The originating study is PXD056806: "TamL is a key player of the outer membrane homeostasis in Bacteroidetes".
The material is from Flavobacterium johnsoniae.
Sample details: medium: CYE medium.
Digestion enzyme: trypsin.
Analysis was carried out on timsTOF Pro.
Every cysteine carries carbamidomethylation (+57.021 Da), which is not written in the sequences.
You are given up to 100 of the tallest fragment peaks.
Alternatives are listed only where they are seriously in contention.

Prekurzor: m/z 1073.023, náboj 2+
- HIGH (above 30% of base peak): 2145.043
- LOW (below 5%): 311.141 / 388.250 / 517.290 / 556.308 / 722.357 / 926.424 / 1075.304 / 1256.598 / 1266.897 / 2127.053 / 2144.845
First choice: YNGFYVGGHVGADKYELQK - tentative
Measured neutral mass: 2144.031 Da
Explained peaks: precursor (2145.04), y4 (517.29), y3 (388.25)